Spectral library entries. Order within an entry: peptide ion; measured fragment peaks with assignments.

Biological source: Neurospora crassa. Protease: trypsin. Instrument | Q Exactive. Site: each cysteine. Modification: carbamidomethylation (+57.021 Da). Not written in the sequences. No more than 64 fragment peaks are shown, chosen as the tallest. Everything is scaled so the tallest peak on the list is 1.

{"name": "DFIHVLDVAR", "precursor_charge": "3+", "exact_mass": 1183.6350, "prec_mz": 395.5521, "peak_list": [[110.072, 1.00, "immonium H"], [120.081, 0.92, "immonium F"], [129.103, 0.21], [130.066, 0.19], [130.087, 0.05], [132.081, 0.04], [136.076, 0.21], [138.067, 0.04], [143.118, 0.04], [147.113, 0.08], [158.093, 0.16, "y1-17"], [159.092, 0.20], [166.062, 0.31], [172.076, 0.09], [175.087, 0.33], [175.119, 0.54, "y1"], [184.074, 0.14], [185.166, 0.09], [186.124, 0.04], [187.087, 0.04], [187.108, 0.12], [190.087, 0.12], [191.118, 0.05], [201.125, 0.04], [204.137, 0.04], [209.140, 0.28, "internal-HV-28"], [217.098, 0.15], [218.081, 0.04], [223.155, 0.16, "internal-IH-28"], [229.132, 0.16, "y2-17"], [234.125, 0.24], [235.085, 0.04], [235.108, 0.93, "a2"], [237.136, 0.21, "internal-HV"], [239.115, 0.04], [244.129, 0.05], [244.166, 0.04], [246.157, 0.52, "y2"], [248.114, 0.04], [251.151, 0.45, "internal-IH"], [260.198, 0.04], [263.104, 0.04, "b2"], [328.191, 0.12, "y6-17^2"], [345.226, 0.62, "y3"], [348.696, 0.04], [350.220, 0.19, "internal-IHV"], [357.216, 0.07], [398.219, 0.09, "internal-FIH"], [405.235, 0.32, "y7^2"], [453.224, 0.04], [460.253, 0.46, "y4"], [465.248, 0.09, "internal-HVLD"], [478.207, 0.10], [495.237, 0.05, "b4-18"], [503.320, 0.12], [513.247, 0.10, "b4"], [571.389, 0.05], [573.337, 0.53, "y5"], [578.327, 0.04], [595.351, 0.09], [616.399, 0.08], [672.296, 0.04], [672.405, 0.73, "y6"], [809.458, 0.09, "y7"]]}
Certainty: 99%